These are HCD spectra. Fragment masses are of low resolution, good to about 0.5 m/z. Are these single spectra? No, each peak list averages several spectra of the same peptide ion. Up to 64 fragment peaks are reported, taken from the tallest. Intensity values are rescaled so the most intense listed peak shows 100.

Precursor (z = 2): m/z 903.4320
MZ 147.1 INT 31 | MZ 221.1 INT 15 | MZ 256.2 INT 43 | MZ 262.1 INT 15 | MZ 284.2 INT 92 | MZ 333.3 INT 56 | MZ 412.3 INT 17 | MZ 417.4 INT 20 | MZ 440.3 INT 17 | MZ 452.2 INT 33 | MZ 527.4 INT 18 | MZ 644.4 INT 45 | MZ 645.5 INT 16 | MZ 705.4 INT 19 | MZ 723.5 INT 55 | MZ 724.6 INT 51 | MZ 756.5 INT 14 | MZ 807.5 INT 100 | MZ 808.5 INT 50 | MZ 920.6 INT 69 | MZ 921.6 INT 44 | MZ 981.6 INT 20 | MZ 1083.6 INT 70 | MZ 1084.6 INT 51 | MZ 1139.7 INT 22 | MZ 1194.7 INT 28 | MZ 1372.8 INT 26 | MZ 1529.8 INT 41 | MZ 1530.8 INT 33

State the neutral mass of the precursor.
1804.849 Da. Working: subtract the proton mass 1.00728 from the m/z, then multiply by 2.

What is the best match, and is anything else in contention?
LYGTC(+57.02)QYLYVDPWK [firm]

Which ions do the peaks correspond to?
807.5	y6
1083.6	y8
920.6	y7
333.3	y2
723.5	b6
1084.6	y8 isotope
808.5	y6 isotope
644.4	y5
921.6	y7 isotope
1529.8	y12
1530.8	y12 isotope
147.1	y1
1194.7	y9-17
981.6	b8-18
417.4	b4-18
705.4	b6-18
527.4	y4-18
412.3	y3-18
645.5	y5 isotope
756.5	y12-18(2+)

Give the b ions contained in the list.
b6.

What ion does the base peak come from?
mz=807.5; ion=y6; description=the last 6 residues (YVDPWK), charge 1+